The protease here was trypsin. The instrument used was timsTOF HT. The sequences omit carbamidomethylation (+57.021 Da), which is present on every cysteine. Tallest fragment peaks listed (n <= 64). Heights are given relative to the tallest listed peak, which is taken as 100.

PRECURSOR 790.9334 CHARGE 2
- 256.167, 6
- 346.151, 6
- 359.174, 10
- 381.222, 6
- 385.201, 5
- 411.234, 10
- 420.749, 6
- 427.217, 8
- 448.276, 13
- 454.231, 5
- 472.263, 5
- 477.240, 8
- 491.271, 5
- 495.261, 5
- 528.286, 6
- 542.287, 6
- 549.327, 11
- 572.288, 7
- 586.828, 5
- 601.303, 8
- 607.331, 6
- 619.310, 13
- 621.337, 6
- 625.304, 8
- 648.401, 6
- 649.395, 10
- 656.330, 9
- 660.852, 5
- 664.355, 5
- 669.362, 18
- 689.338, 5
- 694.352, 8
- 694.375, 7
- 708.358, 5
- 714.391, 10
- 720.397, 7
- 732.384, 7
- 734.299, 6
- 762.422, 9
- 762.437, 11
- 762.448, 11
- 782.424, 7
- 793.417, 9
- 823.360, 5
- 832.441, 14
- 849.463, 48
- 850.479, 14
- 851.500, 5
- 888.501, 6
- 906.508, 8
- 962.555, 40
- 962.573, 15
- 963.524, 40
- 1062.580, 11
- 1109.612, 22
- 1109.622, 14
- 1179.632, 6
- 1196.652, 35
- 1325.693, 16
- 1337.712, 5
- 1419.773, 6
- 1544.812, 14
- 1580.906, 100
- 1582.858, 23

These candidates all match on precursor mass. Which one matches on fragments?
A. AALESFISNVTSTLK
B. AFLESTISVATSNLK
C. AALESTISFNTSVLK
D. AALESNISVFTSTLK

Candidate A, AALESFISNVTSTLK. Per candidate, the matched b and y ions number 13 for A, 0 for B, 5 for C and 7 for D.

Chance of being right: 99%
Annotated peaks: b3+ = 256.167, b4+ = 385.201, y4+ = 448.276, b5-H2O+ = 454.231, y5+ = 549.327, b6-H2O+ = 601.303, b6+ = 619.310, y6+ = 648.401, b7-H2O+ = 714.391, b7+ = 732.384, y7+ = 762.437, precursor-NH3++ = 782.424, y8-NH3+ = 832.441, y8+ = 849.463, y9+ = 962.555, y10+ = 1109.622, y11-NH3+ = 1179.632, y11+ = 1196.652, y12+ = 1325.693